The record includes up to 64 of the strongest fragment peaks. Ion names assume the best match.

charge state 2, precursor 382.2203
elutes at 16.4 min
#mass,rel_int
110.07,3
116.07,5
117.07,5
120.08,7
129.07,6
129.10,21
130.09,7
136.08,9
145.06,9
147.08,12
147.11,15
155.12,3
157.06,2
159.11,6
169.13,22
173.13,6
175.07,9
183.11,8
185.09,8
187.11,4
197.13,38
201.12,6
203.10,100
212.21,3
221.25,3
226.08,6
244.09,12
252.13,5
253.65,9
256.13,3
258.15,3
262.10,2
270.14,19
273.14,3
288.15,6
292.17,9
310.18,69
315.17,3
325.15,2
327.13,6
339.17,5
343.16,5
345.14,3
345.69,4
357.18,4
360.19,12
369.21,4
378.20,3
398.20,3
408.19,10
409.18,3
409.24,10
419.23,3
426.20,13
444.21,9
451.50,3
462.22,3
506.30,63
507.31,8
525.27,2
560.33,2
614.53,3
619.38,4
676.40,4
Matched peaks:
147.11: y1
310.18: y2
409.24: y3
506.30: y4
253.65: y4++
619.38: y5
676.40: y6
145.06: b2
258.15: b3
129.10: y1-H2O
130.09: y1-NH3
292.17: y2-H2O
117.07: a2
360.19: PVY internal
136.08: imm(Y)
Sequence: SGIPVYK
Conf.: 99%
Alternatives: n/a
Molecular formula: C36H58N8O10
Precursor mass error: -2.0 ppm
Share of listed intensity explained: 38%
Cleavages seen: 6 of 6
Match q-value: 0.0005
Taxon: Saccharomyces cerevisiae
Measured neutral mass: 762.426 Da

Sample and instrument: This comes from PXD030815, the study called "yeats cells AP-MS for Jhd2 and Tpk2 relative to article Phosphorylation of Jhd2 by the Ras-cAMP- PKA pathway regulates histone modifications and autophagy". Organism of origin: Saccharomyces cerevisiae. Sample details: material: affinity-purified protein complexes from cell lysate; medium: YPD rich medium; time: grown to OD600 1.0; extract: anti-FLAG or IgG bead affinity purification, on-bead trypsin digest. Proteins were subjected to digestion with trypsin. Spectra were acquired by HCD fragmentation; the instrument was Q Exactive HF.